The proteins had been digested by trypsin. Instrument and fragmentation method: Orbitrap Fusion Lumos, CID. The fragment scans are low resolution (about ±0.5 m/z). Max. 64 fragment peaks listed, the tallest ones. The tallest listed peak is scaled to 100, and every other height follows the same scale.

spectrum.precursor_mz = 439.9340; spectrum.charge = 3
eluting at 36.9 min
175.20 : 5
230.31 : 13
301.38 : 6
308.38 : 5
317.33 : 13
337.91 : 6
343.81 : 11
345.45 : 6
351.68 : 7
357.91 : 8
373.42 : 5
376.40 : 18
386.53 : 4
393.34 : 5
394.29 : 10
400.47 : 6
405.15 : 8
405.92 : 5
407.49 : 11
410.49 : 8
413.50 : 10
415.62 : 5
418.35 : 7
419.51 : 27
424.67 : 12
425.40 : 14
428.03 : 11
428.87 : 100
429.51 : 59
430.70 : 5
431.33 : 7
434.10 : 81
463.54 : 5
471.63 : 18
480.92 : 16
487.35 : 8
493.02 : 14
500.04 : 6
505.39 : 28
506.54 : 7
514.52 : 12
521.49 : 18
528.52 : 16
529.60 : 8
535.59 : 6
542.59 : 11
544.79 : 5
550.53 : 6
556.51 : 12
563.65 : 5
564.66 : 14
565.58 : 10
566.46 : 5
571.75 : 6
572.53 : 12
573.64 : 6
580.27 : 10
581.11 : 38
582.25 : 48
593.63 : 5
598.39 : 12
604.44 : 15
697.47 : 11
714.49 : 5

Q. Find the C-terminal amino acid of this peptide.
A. The residue is lysine (K).

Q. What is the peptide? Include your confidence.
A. (+229.16)-RNDVVEK(+229.16) [near certain, 98%]

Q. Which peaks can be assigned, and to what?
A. 357.91: b4(2+), 376.40: y1, 407.49: b5(2+), 434.10: parent-H2O(3+), 487.35: y2-H2O, 505.39: y2, 506.54: y2 M+1, 598.39: b3-NH3, 604.44: y3, 714.49: b4

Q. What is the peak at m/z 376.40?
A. m/z 376.40 is y1: the last residue (K), charge 1+.